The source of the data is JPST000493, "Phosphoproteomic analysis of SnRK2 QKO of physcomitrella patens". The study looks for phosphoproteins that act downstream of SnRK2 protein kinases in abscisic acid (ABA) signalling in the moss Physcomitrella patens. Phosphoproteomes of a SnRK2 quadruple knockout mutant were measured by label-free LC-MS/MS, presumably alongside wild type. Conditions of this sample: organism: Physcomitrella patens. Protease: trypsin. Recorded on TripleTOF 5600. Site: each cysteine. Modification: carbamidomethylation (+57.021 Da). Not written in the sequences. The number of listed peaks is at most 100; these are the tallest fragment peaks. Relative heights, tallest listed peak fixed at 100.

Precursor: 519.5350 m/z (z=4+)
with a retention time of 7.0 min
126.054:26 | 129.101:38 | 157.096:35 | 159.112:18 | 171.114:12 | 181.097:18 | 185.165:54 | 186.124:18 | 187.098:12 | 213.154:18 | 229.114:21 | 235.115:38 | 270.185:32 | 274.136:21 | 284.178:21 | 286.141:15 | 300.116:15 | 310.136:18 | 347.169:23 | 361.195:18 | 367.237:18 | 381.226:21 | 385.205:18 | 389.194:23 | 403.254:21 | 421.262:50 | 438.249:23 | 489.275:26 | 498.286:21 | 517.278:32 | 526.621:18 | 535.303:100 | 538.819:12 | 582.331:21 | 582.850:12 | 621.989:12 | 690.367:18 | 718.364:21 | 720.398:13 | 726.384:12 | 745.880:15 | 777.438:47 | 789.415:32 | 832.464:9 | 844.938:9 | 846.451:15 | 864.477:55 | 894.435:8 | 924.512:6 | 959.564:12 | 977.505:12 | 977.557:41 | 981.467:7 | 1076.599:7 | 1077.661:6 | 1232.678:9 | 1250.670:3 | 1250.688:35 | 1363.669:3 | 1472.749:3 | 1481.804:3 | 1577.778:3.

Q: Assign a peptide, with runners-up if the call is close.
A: VIGVEPTESSVLSGGKPGPHK, very likely, 95%

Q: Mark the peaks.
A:
mz,ion
381.23,y3
438.25,y4
535.30,y5
777.44,y8
864.48,y9
977.56,y10
489.28,y10++
538.82,y11++
582.33,y12++
1250.69,y13
690.37,y14++
789.42,y16++
526.62,y16+++
270.19,b3
498.29,b5
129.10,y1-H2O
846.45,y9-H2O
1232.68,y13-H2O
844.94,y17-H2O++
185.17,a2
157.10,int(GV)
171.11,int(IG)
186.12,int(GK)
286.14,int(GVE)
389.19,int(PGPH)